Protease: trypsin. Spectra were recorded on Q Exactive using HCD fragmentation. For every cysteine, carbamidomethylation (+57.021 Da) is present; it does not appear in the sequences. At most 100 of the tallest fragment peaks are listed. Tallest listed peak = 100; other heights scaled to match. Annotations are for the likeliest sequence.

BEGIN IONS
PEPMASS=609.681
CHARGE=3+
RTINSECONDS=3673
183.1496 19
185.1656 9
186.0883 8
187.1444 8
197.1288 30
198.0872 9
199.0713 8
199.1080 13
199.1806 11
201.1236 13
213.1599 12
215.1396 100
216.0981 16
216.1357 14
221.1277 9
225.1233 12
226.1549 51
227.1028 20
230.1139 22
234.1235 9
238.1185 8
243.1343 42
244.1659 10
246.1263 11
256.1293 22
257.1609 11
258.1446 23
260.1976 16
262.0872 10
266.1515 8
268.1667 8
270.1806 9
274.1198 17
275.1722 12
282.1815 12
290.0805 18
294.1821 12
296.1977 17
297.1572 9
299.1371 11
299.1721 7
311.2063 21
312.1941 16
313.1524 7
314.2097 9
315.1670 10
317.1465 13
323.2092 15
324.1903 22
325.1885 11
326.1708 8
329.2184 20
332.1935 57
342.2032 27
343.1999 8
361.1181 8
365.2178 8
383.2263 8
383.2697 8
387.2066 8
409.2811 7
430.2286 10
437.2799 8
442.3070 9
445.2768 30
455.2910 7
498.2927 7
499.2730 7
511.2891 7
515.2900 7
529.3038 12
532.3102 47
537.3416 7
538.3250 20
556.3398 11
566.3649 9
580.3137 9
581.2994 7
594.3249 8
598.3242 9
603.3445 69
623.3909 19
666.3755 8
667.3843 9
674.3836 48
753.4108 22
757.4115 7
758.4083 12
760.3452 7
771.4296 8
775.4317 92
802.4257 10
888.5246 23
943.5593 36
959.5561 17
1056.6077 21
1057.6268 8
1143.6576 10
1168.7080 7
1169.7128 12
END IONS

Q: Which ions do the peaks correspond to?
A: 275.1722 [y2 +QK], 332.1935 [y3 +G], 445.2768 [y4 +L], 532.3102 [y5 +S], 603.3445 [y6 +A], 674.3836 [y7 +A], 775.4317 [y8 +T], 888.5246 [y9 +I], 959.5561 [y10 +A], 1056.6077 [y11 +P], 243.1343 [b2 +EI], 342.2032 [b3 +V], 455.2910 [b4 +L], 556.3398 [b5 +T], 771.4296 [b7 +QS], 257.1609 [y2-H2O], 258.1446 [y2-NH3], 315.1670 [y3-NH3], 515.2900 [y5-NH3], 758.4083 [y8-NH3], 225.1233 [b2-H2O], 324.1903 [b3-H2O], 437.2799 [b4-H2O], 538.3250 [b5-H2O], 666.3755 [b6-H2O], 753.4108 [b7-H2O], 215.1396 [a2], 314.2097 [a3], 185.1656 [internal IV-CO], 186.0883 [internal GQ], 198.0872 [internal QS-H2O], 201.1236 [internal SL], 213.1599 [internal IV], 216.0981 [internal QS], 230.1139 [internal TQ], 238.1185 [internal SPA-H2O], 256.1293 [internal SPA], 282.1815 [internal PAI], 299.1371 [internal TQS-H2O], 299.1721 [internal LGQ], 313.1524 [internal QSP], 317.1465 [internal TQS], 325.1885 [internal LTQ-H2O], 343.1999 [internal LTQ], 430.2286 [internal LTQS]

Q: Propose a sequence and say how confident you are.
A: EIVLTQSPAITAASLGQK
Estimated probability: 99%
Another precursor seems to contribute: SKLICEATNFTPKPITVSWLK, charge 4, m/z 609.09; its peaks: 216.1357 [b2], 260.1976 [y2], 329.2184 [b3], 442.3070 [b4], 943.5593 [y8], 1168.7080 [y10]